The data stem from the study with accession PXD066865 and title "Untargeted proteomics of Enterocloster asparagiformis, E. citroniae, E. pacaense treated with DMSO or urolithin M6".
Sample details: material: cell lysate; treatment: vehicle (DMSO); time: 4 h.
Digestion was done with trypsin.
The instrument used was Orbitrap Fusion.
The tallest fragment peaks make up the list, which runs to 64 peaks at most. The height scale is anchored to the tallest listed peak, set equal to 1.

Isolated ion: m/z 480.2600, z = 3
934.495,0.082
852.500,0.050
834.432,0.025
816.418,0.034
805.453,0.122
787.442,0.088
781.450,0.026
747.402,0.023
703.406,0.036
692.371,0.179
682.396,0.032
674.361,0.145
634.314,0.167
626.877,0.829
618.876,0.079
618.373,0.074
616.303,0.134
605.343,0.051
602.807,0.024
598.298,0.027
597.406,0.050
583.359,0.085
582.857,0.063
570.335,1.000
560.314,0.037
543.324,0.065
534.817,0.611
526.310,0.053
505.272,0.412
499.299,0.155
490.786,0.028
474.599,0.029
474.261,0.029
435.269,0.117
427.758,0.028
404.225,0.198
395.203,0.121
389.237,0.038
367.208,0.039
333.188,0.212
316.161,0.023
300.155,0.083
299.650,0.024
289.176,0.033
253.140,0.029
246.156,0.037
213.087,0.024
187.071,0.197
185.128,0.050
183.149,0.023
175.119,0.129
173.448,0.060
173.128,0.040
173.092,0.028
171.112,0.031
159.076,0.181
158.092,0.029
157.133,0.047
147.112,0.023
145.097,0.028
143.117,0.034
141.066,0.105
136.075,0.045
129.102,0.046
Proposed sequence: TGVHPISLETASAR
Confidence: very high
Chemical formula: C61H103N19O21
Calculated monoisotopic mass: 1437.7576 Da
Cleavages seen: 11 of 13
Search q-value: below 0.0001
Precursor neutral mass: 1437.758 Da
Order not shown by the fragments: T1-G2, V3-H4
Assigned peaks: b2-H2O at 141.066 | y1-NH3 at 158.092 | b2 at 159.076 | y1 at 175.119 | y2 at 246.156 | y5++ at 253.140 | y3-NH3 at 316.161 | y3 at 333.188 | a4 at 367.208 | b4 at 395.203 | y4 at 404.225 | y9++ at 474.261 | y5 at 505.272 | b6 at 605.343 | y6-H2O at 616.303 | y6 at 634.314 | b7-H2O at 674.361 | b7 at 692.371 | y7 at 747.402 | b8-H2O at 787.442 | b8 at 805.453 | y8-H2O at 816.418 | y8 at 834.432 | b9 at 934.495